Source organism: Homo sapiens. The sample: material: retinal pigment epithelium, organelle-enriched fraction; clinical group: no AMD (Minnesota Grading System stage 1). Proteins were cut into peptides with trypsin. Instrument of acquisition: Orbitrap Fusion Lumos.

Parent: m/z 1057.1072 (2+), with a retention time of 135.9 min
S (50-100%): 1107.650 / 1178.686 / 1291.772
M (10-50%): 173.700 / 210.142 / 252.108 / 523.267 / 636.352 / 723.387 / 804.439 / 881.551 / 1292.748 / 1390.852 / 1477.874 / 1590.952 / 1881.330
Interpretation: LSHNALSVLAPEALAGLPALR
Probability: 0.90
Modifications: none | Explained intensity: 85% | Bonds covered: 7 of 20 | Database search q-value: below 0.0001 | From protein: Chondroadherin-like protein (CHADL, Q6NUI6) | Residues: 189-209 | Species: Homo sapiens | Measured neutral mass: 2112.200 Da
Explained peaks: y11 1107.650, y13 1291.772, y12 1178.686, y15 1477.874, y16 1590.952, b5 523.267, y14 1390.852, b8-18 804.439, b6 636.352, b7 723.387, y9 881.551, int(HN) 252.108